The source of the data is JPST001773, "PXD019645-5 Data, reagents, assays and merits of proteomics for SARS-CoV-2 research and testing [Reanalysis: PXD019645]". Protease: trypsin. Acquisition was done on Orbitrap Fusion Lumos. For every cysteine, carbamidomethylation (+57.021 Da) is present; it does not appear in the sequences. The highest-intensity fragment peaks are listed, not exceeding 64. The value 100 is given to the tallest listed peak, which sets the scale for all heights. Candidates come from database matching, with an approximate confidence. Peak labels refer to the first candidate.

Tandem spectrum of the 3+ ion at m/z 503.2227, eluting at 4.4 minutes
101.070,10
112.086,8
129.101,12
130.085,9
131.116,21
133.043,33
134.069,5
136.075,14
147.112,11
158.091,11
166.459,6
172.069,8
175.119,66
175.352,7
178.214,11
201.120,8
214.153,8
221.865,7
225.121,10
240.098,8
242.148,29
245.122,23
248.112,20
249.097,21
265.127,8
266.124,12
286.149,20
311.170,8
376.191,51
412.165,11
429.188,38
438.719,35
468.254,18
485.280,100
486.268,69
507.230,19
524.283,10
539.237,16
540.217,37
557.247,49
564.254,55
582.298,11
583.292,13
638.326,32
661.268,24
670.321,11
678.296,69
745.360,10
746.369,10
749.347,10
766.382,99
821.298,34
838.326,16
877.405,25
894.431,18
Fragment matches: 175.12 (y1) | 376.19 (y3) | 507.23 (y4) | 564.25 (y5) | 678.30 (y6) | 838.33 (y7) | 266.12 (b2) | 429.19 (b3) | 557.25 (b4) | 670.32 (b5) | 158.09 (y1-NH3) | 661.27 (y6-NH3) | 821.30 (y7-NH3) | 248.11 (b2-H2O) | 249.10 (b2-NH3) | 412.17 (b3-NH3) | 539.24 (b4-H2O) | 540.22 (b4-NH3) | 101.07 (a1) | 172.07 (internal NG) | 214.15 (internal QL-CO) | 242.15 (internal QL) | 112.09 (Imm-R-NH3) | 133.04 (Imm-C(cam)) | 136.08 (Imm-Y)
What it could be:
1) QHYQLCNGMSNR [99%]
Modified residues: only the fixed ones
Error: +0.4 ppm
Bonds covered: 9 of 11